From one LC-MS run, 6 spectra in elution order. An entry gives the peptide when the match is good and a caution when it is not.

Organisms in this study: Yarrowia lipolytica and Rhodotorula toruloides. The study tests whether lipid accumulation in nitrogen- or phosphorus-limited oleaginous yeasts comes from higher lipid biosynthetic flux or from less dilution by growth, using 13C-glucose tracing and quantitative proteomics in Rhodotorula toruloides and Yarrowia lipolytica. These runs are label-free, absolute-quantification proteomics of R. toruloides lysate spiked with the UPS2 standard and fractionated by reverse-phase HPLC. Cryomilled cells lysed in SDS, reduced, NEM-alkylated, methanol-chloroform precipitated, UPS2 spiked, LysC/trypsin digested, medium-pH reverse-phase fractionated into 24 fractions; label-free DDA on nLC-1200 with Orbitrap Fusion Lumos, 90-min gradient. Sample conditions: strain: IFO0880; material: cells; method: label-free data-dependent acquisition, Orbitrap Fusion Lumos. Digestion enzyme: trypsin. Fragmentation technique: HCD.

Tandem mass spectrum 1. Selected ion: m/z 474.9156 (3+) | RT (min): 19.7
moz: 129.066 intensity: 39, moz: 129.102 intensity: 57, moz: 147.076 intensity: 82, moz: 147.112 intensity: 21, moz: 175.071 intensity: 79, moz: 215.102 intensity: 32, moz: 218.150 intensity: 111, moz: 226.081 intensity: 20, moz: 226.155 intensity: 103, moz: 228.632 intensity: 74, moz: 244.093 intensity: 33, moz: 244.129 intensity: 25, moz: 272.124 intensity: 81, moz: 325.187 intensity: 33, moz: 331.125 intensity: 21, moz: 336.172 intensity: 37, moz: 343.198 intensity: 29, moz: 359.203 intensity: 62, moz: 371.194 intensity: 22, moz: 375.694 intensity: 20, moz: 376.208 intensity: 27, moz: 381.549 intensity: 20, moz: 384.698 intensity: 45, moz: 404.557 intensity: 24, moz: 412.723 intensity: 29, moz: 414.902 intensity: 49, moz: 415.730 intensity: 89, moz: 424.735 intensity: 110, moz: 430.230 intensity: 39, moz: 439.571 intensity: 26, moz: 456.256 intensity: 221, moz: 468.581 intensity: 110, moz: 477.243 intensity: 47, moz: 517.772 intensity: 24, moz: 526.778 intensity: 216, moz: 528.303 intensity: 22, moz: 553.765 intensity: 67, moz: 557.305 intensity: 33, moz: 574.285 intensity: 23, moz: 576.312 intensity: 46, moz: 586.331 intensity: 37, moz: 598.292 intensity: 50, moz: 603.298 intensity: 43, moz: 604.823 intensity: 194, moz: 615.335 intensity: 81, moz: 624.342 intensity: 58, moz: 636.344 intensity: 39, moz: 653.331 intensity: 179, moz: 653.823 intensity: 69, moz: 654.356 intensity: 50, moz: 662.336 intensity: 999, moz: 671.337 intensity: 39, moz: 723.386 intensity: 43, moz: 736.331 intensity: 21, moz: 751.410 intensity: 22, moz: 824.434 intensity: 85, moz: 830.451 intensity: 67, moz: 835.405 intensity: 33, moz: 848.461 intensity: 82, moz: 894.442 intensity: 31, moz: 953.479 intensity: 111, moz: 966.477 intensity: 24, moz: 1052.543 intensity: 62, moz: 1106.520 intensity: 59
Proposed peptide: VN[+0.9840]GVVETHRPDAK (high)
Monoisotopic mass: 1421.7263 Da | Order not shown by the fragments: P10-D11
Labelled peaks: y12++ at 662.336 | y9++ at 526.778 | y11++ at 604.823 | y12-H2O++ at 653.331 | y8 at 953.479 | y2 at 218.150 | y7 at 824.434 | b3 at 272.124 | y12-NH3++ at 653.823 | y9 at 1052.543 | y1-H2O at 129.102 | y8++ at 477.243 | y10++ at 576.312 | b11++ at 603.298 | y6 at 723.386 | y4 at 430.230 | y5 at 586.331 | b2 at 215.102 | y7++ at 412.723 | a4 at 343.198 | a3 at 244.129 | y9-H2O++ at 517.772 | b4 at 371.194 | y1 at 147.112

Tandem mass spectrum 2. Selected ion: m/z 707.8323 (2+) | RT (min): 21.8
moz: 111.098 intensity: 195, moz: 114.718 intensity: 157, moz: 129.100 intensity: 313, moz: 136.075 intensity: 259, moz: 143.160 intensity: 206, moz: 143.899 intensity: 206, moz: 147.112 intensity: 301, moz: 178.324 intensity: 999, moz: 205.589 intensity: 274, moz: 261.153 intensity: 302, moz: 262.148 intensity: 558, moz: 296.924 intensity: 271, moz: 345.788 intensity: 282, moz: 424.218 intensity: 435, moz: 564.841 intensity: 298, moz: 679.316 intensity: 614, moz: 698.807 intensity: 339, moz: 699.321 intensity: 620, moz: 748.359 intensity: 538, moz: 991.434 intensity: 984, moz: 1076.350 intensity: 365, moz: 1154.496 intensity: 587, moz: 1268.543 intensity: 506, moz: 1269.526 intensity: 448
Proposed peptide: RAEQ[+0.9840]YVNEYNK (medium)
Labelled peaks: b8 at 991.434 | parent-NH3++ at 699.321 | b9 at 1154.496 | b6 at 748.359 | b10 at 1268.543 | y3 at 424.218 | y1-H2O at 129.100 | y2 at 261.153 | y1 at 147.112 | Imm-Y at 136.075

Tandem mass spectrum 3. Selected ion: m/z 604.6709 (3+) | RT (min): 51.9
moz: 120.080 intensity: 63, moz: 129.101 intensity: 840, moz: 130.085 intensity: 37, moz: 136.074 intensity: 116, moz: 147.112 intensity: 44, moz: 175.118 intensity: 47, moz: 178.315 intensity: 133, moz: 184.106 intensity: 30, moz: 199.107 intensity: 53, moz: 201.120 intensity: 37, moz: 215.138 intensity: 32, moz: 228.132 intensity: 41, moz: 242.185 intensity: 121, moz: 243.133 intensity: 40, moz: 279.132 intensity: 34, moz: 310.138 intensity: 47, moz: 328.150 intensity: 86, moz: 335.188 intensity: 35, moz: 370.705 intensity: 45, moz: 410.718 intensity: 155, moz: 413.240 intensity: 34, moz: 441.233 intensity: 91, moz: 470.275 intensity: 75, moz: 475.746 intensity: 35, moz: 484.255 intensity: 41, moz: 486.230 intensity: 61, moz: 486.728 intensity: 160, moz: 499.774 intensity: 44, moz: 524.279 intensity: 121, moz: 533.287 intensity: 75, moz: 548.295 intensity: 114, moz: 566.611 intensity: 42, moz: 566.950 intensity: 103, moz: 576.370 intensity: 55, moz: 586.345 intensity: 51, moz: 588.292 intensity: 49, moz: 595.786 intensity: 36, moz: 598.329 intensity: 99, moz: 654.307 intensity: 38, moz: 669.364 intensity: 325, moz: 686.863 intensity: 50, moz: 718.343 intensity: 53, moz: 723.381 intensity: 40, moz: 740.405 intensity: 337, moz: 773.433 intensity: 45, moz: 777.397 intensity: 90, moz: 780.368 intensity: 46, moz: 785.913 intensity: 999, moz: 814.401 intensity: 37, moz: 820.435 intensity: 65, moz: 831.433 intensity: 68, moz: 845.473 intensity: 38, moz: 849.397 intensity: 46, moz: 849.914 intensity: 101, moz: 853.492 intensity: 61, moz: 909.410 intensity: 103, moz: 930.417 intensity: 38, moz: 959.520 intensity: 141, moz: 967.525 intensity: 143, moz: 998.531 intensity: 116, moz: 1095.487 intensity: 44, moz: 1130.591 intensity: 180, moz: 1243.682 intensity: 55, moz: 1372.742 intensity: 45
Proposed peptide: IKPTEIYNLAAQSHVK (high)
Monoisotopic mass: 1810.9941 Da | Peptide ends: one end was not made by the enzyme | Order not shown by the fragments: I1-K2, P3-T4, S13-V15
Labelled peaks: y14++ at 785.913 | y1-H2O at 129.101 | y7 at 740.405 | y6 at 669.364 | y10 at 1130.591 | y9 at 967.525 | b8 at 959.520 | b2 at 242.185 | y14+++ at 524.279 | Imm-Y at 136.074 | y5 at 598.329 | internal-PTEI at 441.233 | y14-NH3++ at 777.397 | internal-PTE at 328.150 | y4 at 470.275 | y8 at 853.492 | y11 at 1243.682 | internal-PT at 199.107 | internal-PTEIYN at 718.343 | y12++ at 686.863 | internal-PTE-H2O at 310.138 | y7++ at 370.705 | y12 at 1372.742 | y1 at 147.112 | internal-NL at 228.132 | internal-EI at 243.133 | y7-NH3 at 723.381 | b7 at 845.473 | y1-NH3 at 130.085 | y6++ at 335.188 | internal-EI-CO at 215.138

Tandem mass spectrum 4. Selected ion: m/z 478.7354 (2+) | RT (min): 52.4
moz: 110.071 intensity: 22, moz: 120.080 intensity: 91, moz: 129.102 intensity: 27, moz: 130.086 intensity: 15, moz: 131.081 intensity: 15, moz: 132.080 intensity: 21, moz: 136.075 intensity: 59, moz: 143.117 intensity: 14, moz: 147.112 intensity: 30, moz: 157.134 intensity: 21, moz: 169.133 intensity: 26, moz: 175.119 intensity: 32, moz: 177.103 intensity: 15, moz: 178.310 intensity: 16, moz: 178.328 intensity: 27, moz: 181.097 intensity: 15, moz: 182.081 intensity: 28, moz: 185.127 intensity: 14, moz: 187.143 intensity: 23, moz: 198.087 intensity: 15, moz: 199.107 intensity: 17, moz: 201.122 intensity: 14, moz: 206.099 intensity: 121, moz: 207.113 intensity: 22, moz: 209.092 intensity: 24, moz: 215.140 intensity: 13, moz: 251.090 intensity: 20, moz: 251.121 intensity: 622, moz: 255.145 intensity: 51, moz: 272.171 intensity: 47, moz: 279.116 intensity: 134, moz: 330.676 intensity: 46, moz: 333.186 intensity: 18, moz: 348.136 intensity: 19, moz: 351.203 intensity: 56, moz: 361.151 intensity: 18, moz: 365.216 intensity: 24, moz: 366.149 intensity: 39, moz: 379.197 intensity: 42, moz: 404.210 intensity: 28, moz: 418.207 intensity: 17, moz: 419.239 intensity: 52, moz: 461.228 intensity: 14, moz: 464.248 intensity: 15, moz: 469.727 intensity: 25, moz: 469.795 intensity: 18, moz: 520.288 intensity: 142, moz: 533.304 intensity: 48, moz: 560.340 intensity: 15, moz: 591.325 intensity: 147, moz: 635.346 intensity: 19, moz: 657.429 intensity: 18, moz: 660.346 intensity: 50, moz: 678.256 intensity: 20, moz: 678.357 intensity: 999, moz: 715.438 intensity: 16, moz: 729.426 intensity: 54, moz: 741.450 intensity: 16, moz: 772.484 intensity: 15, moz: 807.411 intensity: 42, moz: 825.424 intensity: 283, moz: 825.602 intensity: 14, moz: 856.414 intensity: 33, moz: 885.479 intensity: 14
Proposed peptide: MFSATFPR (high)
Monoisotopic mass: 955.4586 Da | Peptide ends: one end was not made by the enzyme | Order not shown by the fragments: none
Labelled peaks: y6 at 678.357 | a2 at 251.121 | y7 at 825.424 | y5 at 591.325 | y4 at 520.288 | b2 at 279.116 | Imm-F at 120.080 | y3 at 419.239 | y2-NH3 at 255.145 | y6-H2O at 660.346 | y2 at 272.171 | y6-H2O++ at 330.676 | y7-H2O at 807.411 | b3 at 366.149 | y1 at 175.119 | y7-H2O++ at 404.210 | parent-H2O++ at 469.727 | b3-H2O at 348.136

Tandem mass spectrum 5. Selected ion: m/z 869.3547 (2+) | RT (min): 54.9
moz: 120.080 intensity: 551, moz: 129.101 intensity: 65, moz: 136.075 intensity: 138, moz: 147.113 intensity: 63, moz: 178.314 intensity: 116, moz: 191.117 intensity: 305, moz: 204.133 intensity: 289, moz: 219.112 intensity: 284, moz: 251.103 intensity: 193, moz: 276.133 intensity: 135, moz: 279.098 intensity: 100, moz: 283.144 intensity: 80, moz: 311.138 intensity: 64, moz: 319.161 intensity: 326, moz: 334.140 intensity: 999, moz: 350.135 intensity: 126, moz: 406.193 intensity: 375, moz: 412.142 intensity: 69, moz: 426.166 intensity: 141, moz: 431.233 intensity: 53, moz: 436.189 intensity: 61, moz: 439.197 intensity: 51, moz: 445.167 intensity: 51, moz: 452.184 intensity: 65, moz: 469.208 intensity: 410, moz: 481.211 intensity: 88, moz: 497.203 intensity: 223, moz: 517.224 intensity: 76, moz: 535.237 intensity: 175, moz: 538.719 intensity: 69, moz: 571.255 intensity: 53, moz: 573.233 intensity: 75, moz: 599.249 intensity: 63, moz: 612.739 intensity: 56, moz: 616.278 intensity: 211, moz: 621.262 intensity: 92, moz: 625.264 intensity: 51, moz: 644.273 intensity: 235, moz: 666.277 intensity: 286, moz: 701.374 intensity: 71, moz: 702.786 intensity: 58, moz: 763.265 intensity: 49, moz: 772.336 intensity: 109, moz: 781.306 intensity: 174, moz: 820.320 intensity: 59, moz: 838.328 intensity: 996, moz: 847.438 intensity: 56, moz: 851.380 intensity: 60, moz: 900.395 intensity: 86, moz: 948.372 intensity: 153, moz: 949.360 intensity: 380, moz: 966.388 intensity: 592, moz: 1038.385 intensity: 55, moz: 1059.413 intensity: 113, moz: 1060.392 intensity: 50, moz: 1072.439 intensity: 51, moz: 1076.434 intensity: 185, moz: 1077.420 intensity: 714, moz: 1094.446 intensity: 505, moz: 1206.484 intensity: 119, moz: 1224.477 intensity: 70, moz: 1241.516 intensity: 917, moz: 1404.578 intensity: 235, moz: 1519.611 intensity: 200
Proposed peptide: FADYFQQGDMESN[+0.9840]GK (high)
Monoisotopic mass: 1736.6988 Da | Order not shown by the fragments: F1-A2
Labelled peaks: b3 at 334.140 | y8 at 838.328 | y11 at 1241.516 | y10-NH3 at 1077.420 | y9 at 966.388 | Imm-F at 120.080 | y10 at 1094.446 | a4 at 469.208 | y9-NH3 at 949.360 | y4 at 406.193 | y3 at 319.161 | a2 at 191.117 | y2 at 204.133 | y6 at 666.277 | b2 at 219.112 | y12 at 1404.578 | b5 at 644.273 | b4 at 497.203 | a5 at 616.278 | y13 at 1519.611 | internal-DY-CO at 251.103 | y10-H2O at 1076.434 | y5 at 535.237 | y7 at 781.306 | y9-H2O at 948.372 | internal-DYF at 426.166 | Imm-Y at 136.075 | internal-FQ at 276.133 | internal-ADY at 350.135 | b6 at 772.336 | internal-DY at 279.098 | y11++ at 621.262 | b7 at 900.395 | internal-YF-CO at 283.144 | y5-H2O at 517.224 | y11-NH3 at 1224.477 | y10-H2O++ at 538.719 | y1-H2O at 129.101 | internal-YF at 311.138 | y1 at 147.113 | y8-H2O at 820.320 | y12++ at 702.786 | y11-NH3++ at 612.739 | internal-YFQ at 439.197 | b9 at 1072.439

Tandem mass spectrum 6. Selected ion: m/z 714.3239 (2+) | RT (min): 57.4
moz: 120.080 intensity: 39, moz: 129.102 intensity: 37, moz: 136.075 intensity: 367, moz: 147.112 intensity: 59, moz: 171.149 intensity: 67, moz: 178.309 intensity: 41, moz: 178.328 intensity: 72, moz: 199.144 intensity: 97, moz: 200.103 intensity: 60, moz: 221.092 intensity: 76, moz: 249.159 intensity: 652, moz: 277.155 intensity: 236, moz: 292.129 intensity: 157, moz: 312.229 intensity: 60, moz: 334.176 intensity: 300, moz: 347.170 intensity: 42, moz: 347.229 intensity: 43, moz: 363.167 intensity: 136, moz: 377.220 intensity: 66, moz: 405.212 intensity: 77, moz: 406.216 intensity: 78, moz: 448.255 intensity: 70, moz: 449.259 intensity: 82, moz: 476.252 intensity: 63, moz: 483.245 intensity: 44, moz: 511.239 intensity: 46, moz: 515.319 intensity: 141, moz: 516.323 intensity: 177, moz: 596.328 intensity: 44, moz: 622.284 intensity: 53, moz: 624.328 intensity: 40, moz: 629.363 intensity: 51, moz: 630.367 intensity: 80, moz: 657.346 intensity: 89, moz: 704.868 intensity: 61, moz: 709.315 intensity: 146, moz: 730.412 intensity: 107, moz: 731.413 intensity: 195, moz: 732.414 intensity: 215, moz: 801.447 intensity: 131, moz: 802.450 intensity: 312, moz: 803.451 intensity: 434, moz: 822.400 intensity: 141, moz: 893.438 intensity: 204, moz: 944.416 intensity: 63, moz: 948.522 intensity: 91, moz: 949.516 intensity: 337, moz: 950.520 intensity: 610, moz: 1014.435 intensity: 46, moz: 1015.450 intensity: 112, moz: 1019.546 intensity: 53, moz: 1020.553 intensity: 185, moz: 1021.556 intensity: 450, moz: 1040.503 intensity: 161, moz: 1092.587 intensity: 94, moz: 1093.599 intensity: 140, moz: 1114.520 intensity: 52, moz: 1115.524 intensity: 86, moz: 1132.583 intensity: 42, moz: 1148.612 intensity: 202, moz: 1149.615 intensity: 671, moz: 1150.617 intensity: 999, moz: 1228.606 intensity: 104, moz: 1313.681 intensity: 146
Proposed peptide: SDGQFALSSSWDK (fairly high)
Monoisotopic mass: 1426.6365 Da | Peptide ends: one end was not made by the enzyme | Order not shown by the fragments: S1-Q4, S9-D12
Labelled peaks: y8 at 893.438 | y9 at 1040.503 | y6 at 709.315 | y7 at 822.400 | y1 at 147.112 | y5 at 622.284 | Imm-F at 120.080 | y1-H2O at 129.102